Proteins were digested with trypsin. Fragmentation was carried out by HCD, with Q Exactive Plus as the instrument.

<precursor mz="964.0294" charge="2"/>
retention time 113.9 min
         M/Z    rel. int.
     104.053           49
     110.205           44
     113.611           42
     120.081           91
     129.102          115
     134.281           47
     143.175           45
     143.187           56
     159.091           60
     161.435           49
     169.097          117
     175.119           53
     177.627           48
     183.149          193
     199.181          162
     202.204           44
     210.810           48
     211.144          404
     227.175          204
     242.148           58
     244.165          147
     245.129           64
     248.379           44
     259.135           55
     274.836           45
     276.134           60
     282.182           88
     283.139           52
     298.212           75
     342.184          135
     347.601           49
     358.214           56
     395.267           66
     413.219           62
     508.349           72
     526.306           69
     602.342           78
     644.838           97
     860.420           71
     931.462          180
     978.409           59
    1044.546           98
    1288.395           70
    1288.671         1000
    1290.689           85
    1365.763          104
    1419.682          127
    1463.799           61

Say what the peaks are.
[(175.119, "y1"), (602.342, "y4"), (860.420, "y6"), (931.462, "y7"), (1044.546, "y8"), (1288.671, "y10"), (644.838, "y10(2+)"), (227.175, "b2"), (298.212, "b3"), (395.267, "b4"), (508.349, "b5"), (199.181, "a2"), (169.097, "int AP"), (183.149, "int PL-CO"), (211.144, "int PL"), (245.129, "int PF"), (282.182, "int LAP"), (342.184, "int PLM"), (358.214, "int PFL"), (413.219, "int APLM"), (104.053, "imm. M"), (120.081, "imm. F"), (159.091, "imm. W")]

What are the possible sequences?
1. LLAPLMPFLAEELWQR, probability 99%

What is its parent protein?
Valine--tRNA ligase, mitochondrial (VARS2, Q5ST30), residues 852 to 867.

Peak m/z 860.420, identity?
You are looking at y6 at m/z 860.420, which corresponds to the last 6 residues (EELWQR), charge 1+.